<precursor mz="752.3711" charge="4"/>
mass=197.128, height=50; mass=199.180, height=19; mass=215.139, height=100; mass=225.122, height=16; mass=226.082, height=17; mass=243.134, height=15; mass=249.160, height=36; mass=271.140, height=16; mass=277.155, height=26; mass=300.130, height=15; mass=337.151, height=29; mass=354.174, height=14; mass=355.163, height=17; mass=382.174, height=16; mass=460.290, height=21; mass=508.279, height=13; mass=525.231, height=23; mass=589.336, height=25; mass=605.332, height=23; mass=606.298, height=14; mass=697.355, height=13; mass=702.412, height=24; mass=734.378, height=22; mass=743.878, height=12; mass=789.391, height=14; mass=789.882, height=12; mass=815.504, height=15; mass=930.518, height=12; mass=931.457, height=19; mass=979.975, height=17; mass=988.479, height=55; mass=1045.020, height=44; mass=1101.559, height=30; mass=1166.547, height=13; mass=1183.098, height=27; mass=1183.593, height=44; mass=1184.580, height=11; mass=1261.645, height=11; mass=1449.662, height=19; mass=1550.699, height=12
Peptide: EIENGVYLINGQVKDEDC[Carbamidomethyl]DLLEGQKK
Conf.: near certain, 99%
Also possible: none found
Mods: carbamidomethylation on C18 | Precursor mass error: -3.3 ppm | Matched intensity: 66% | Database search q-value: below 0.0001 | Protein: Protein odr-4 homolog (ODR4, Q5SWX8) | Protein's organism: Homo sapiens | Precursor neutral mass: 3005.455 Da | Residues the ladder does not order: E1-I2, E3-V6, G11-V13, D15-C18, G23-K26
Fragment matches: 215.139 = a2, 988.479 = y17 2+, 1183.593 = y20 2+ isotope, 1045.020 = y18 2+, 249.160 = int. YL-CO, 1101.559 = y19 2+, 1183.098 = y20 2+, 277.155 = int. YL, 589.336 = y5, 702.412 = y6, 525.231 = b5-H2O, 460.290 = y4, 1449.662 = y12, 931.457 = y16 2+, 979.975 = y17-NH3 2+, 271.140 = int. NGV, 225.122 = b2-H2O, 300.130 = int. NGQ, 815.504 = y7, 243.134 = b2, 789.391 = y13 2+, 930.518 = y8

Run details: Species sampled: Homo sapiens. Protease used: trypsin. MS used: Orbitrap Fusion Lumos.